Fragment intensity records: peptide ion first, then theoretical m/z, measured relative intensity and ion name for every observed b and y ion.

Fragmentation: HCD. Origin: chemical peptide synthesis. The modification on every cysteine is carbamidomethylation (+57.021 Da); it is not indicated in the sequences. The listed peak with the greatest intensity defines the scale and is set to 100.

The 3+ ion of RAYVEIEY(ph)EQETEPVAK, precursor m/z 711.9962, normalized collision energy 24
m=147.11 h=17 [y1] | m=218.15 h=26 [y2]
m=310.16 h=3 [b5++] | m=366.71 h=4 [b6++]
m=391.21 h=4 [b3] | m=414.27 h=72 [y4]
m=451.23 h=14 [y8++] | m=490.28 h=30 [b4]
m=515.76 h=3 [y9++] | m=543.31 h=21 [y5]
m=552.74 h=34 [b8++] | m=617.26 h=22 [b9++]
m=619.32 h=70 [b5] | m=644.36 h=81 [y6]
m=681.29 h=16 [b10++] | m=701.79 h=12 [y11++]
m=732.40 h=88 [b6] | m=745.81 h=34 [b11++]
m=758.33 h=5 [y12++] | m=773.40 h=79 [y7]
m=796.34 h=11 [b12++] | m=861.45 h=100 [b7]
m=901.46 h=32 [y8] | m=1030.51 h=19 [y9]
m=1104.48 h=39 [b8] | m=1233.52 h=32 [b9]
m=1273.53 h=17 [y10] | m=1361.58 h=10 [b10]
m=1402.58 h=3 [y11]

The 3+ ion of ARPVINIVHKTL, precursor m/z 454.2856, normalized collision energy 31
m=132.10 h=9 [y1] | m=228.15 h=9 [b2]
m=249.66 h=9 [y4++] | m=269.18 h=5 [b5++]
m=299.19 h=14 [y5++] | m=326.20 h=21 [b6++]
m=355.73 h=5 [y6++] | m=361.24 h=23 [y3]
m=382.74 h=5 [b7++] | m=412.75 h=5 [y7++]
m=424.27 h=98 [b4] | m=498.30 h=53 [y4]
m=500.81 h=5 [b9++] | m=537.35 h=47 [b5]
m=564.85 h=19 [b10++] | m=597.37 h=35 [y5]
m=615.38 h=12 [b11++] | m=651.39 h=100 [b6]
m=710.46 h=14 [y6] | m=764.48 h=28 [b7]
m=824.50 h=7 [y7] | m=863.55 h=12 [b8]

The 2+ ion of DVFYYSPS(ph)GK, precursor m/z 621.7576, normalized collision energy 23
m=147.11 h=8 [y1] | m=215.10 h=61 [b2]
m=362.17 h=62 [b3] | m=468.19 h=13 [y4]
m=514.71 h=62 [y8++] | m=525.23 h=24 [b4]
m=555.22 h=47 [y5] | m=688.30 h=8 [b5]
m=718.28 h=100 [y6] | m=775.33 h=5 [b6]
m=881.34 h=86 [y7] | m=1028.41 h=88 [y8]

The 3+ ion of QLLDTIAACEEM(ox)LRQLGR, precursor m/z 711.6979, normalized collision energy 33
m=175.12 h=13 [y1] | m=232.14 h=4 [y2]
m=242.15 h=36 [b2] | m=345.22 h=3 [y3]
m=355.23 h=18 [b3] | m=371.74 h=1 [y6++]
m=445.26 h=4 [y7++] | m=470.26 h=3 [b4]
m=473.28 h=5 [y4] | m=509.78 h=8 [y8++]
m=571.31 h=2 [b5] | m=574.30 h=4 [y9++]
m=654.31 h=16 [y10++] | m=689.83 h=43 [y11++]
m=725.35 h=100 [y12++] | m=755.43 h=3 [b7]
m=781.89 h=43 [y13++] | m=832.42 h=46 [y14++]
m=889.93 h=53 [y15++] | m=946.47 h=62 [y16++]
m=986.50 h=1 [b9] | m=1003.01 h=8 [y17++]

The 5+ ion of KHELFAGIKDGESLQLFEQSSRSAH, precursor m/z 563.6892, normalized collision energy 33
m=156.08 h=100 [y1] | m=227.11 h=4 [y2]
m=266.16 h=9 [b2] | m=314.15 h=4 [y3]
m=322.66 h=3 [y6++] | m=328.18 h=3 [b5++]
m=350.17 h=4 [y9+++] | m=363.70 h=3 [b6++]
m=386.69 h=13 [y7++] | m=387.86 h=1 [y10+++]
m=392.21 h=1 [b7++] | m=395.20 h=6 [b3]
m=448.75 h=1 [b8++] | m=451.21 h=21 [y8++]
m=470.25 h=4 [y4] | m=471.58 h=2 [b13+++]
m=497.25 h=2 [y13+++] | m=508.29 h=7 [b4]
m=524.74 h=51 [y9++] | m=540.27 h=2 [y14+++]
m=557.28 h=8 [y5] | m=559.27 h=3 [y15+++]
m=570.31 h=2 [b10++] | m=581.29 h=35 [y10++]
m=598.82 h=2 [b11++] | m=644.31 h=20 [y6]
m=645.32 h=14 [y11++] | m=655.36 h=7 [b5]
m=663.35 h=7 [b12++] | m=706.86 h=25 [b13++]
m=726.39 h=6 [b6] | m=753.39 h=1 [b20+++]
m=763.40 h=7 [b14++] | m=772.37 h=14 [y7]
m=783.41 h=5 [b7] | m=827.43 h=4 [b15++]
m=896.50 h=10 [b8] | m=901.41 h=10 [y8]
m=1048.48 h=5 [y9]

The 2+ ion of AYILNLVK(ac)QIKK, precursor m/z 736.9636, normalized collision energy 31
m=147.11 h=12 [y1] | m=235.11 h=100 [b2]
m=275.21 h=19 [y2] | m=348.19 h=64 [b3]
m=388.29 h=8 [y3] | m=449.81 h=4 [y7++]
m=461.28 h=8 [b4] | m=506.83 h=15 [y8++]
m=516.35 h=12 [y4] | m=563.37 h=27 [y9++]
m=575.32 h=7 [b5] | m=619.91 h=27 [y10++]
m=686.46 h=43 [y5] | m=688.40 h=10 [b6]
m=701.45 h=7 [y11++] | m=785.52 h=53 [y6]
m=787.47 h=3 [b7] | m=898.61 h=38 [y7]
m=957.58 h=4 [b8] | m=1012.65 h=90 [y8]
m=1085.64 h=3 [b9] | m=1125.74 h=70 [y9]
m=1198.72 h=2 [b10] | m=1238.82 h=18 [y10]